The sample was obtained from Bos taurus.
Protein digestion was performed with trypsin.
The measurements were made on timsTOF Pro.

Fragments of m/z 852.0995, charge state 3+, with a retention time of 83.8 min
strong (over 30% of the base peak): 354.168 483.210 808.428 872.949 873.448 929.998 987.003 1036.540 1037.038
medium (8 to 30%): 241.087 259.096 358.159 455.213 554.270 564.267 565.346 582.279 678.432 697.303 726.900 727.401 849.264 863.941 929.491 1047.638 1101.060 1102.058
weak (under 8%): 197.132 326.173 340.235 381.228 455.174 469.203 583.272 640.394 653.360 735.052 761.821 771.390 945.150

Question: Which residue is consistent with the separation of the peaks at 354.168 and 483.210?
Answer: It works out to 129.042, which fits glutamate (E) (residue mass 129.043).

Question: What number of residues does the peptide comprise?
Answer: 22 residues.

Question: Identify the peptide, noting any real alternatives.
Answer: [Gln->pyro-Glu]-QLEEVDLEYFEEAANLLLAHPK - high

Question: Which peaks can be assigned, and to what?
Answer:
| m/z | ion |
|---|---|
| 197.132 | a2 |
| 326.173 | a3 |
| 354.168 | b3 |
| 358.159 | internal EEV |
| 381.228 | y3 |
| 455.213 | a4 |
| 483.210 | b4 |
| 564.267 | b5-H2O |
| 565.346 | y5 |
| 582.279 | b5 |
| 653.360 | y12++ |
| 678.432 | y6 |
| 697.303 | b6 |
| 726.900 | y13++ |
| 727.401 | y13++ M+1 |
| 808.428 | y14++ |
| 863.941 | y15-H2O++ |
| 872.949 | y15++ |
| 873.448 | y15++ M+1 |
| 929.491 | y16++ |
| 929.998 | y16++ M+1 |
| 987.003 | y17++ |
| 1036.540 | y18++ |
| 1037.038 | y18++ M+1 |
| 1047.638 | y10 |
| 1101.060 | y19++ |

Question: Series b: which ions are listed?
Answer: b3, b4, b5 and b6.

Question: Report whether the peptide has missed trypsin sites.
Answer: None present.

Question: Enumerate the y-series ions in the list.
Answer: y3, y5, y6, y10, y12, y13, y14, y15, y16, y17, y18 and y19.

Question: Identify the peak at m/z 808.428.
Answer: For m/z 808.428, the assignment is y14++: the last 14 residues (YFEEAANLLLAHPK), charge 2+.